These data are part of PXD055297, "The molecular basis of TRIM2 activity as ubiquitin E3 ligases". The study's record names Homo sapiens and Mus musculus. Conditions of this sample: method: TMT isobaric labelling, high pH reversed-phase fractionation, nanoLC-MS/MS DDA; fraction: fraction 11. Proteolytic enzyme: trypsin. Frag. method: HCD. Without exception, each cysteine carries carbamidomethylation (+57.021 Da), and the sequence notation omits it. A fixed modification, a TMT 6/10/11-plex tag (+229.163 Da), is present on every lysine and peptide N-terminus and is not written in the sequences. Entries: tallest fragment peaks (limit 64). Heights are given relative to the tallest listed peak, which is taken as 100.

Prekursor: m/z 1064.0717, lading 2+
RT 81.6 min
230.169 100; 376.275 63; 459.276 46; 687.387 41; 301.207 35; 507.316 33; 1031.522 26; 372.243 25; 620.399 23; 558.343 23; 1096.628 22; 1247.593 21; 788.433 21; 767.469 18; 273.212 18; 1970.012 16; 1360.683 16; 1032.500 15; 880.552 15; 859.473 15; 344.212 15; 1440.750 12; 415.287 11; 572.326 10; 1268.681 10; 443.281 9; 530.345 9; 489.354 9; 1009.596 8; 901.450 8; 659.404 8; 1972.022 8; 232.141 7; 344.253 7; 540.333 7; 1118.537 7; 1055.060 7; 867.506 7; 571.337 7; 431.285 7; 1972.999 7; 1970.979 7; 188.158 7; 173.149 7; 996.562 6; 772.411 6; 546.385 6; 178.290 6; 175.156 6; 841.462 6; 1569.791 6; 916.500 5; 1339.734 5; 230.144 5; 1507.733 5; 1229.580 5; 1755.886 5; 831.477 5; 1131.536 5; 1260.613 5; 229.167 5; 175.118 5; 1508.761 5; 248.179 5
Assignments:
376.275,y1 +K
507.316,y2 +M
620.399,y3 +L
767.469,y4 +F
880.552,y5 +L
1009.596,y6 +E
1096.628,y7 +S
1268.681,y9 +GD
1440.750,y11 +TA
1569.791,y12 +E
1755.886,y14 +SV
301.207,b1 +A
372.243,b2 +A
459.276,b3 +S
558.343,b4 +V
687.387,b5 +E
788.433,b6 +T
859.473,b7 +A
916.500,b8 +G
1031.522,b9 +D
1247.593,b11 +SE
1360.683,b12 +L
1507.733,b13 +F
540.333,b4-H2O
841.462,b7-H2O
1229.580,b11-H2O
273.212,a1
344.253,a2
431.285,a3
831.477,a7
1055.060,precursor-H2O^2
230.169,tag ion
Ranking:
1) AASVETAGDSELFLMK, probability 99%
Modifications: only the fixed ones | Elemental formula: C88[13C]8H157N19[15N]2O30S | Monoisotopic mass: 2126.1335 Da | Matched intensity: 73% | Bonds covered: 15 of 15 | Precursor neutral mass: 2126.129 Da | Cleavage: one end was not made by the enzyme